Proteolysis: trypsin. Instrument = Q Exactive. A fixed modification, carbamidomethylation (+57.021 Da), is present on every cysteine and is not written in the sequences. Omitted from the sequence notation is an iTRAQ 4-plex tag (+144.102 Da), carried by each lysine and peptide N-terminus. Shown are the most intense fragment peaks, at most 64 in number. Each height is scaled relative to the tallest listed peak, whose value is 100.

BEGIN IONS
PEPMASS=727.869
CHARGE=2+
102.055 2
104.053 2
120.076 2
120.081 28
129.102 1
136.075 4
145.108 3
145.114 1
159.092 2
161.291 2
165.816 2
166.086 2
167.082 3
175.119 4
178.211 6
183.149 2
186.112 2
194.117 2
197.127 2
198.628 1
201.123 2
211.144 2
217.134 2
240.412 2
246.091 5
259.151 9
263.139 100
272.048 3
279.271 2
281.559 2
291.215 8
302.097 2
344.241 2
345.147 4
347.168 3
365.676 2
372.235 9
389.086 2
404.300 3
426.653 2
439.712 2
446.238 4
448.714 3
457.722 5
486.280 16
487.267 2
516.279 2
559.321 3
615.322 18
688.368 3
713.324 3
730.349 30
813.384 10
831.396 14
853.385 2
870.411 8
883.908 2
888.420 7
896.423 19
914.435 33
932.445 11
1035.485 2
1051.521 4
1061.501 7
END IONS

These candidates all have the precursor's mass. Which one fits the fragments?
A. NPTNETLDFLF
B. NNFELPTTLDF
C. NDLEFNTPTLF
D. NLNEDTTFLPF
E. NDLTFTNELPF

NLNEDTTFLPF, labeled D. Ion matches (b and y): 2 for A, 2 for B, 3 for C, 9 for D and 4 for E.

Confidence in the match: confident
Ions assigned: 166.086 y_1; 263.139 y_2; 259.151 b_1; 372.235 b_2; 486.280 b_3; 615.322 b_4; 730.349 b_5; 831.396 b_6; 932.445 b_7; 713.324 b_5-NH3; 813.384 b_6-H2O; 914.435 b_7-H2O; 1061.501 b_8-H2O; 344.241 a_2; 183.149 internal LP-CO; 211.144 internal LP; 102.055 immonium E; 120.081 immonium F; 145.108 cleaved tag